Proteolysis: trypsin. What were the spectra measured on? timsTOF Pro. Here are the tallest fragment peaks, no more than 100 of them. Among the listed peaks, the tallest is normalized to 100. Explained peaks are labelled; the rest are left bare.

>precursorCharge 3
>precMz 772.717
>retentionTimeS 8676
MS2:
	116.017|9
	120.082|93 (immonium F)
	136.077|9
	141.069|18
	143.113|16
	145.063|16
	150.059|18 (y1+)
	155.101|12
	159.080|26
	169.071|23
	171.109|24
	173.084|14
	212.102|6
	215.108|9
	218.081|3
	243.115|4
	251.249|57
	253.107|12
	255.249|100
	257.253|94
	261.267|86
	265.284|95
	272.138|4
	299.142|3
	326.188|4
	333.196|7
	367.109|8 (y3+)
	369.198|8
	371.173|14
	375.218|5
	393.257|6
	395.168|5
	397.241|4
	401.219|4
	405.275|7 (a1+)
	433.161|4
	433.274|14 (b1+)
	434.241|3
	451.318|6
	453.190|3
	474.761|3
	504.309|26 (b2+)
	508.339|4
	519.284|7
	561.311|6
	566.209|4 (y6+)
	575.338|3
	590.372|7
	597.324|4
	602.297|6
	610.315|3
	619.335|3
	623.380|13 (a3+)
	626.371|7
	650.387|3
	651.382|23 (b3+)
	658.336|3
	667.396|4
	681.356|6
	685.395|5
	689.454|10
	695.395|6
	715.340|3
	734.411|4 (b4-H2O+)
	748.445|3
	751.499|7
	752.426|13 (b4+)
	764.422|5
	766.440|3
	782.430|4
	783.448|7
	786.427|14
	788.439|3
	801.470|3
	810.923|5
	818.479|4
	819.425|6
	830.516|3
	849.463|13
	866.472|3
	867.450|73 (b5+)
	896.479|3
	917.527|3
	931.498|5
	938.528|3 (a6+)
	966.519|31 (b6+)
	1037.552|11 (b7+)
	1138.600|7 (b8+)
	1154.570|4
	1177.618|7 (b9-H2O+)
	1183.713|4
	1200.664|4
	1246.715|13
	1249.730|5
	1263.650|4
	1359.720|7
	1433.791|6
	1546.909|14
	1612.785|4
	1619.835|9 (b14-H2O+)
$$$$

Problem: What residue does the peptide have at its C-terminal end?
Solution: Methionine (M)

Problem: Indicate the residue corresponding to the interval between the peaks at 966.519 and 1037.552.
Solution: gap=71.033; residue=alanine (A); residue mass=71.037

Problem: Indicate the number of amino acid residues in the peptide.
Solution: Number of residues: 21.

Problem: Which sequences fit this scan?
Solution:
#1 [TMTpro]-QAFTDVATGSLGQGLGAAC[Carbamidomethyl]GM 99%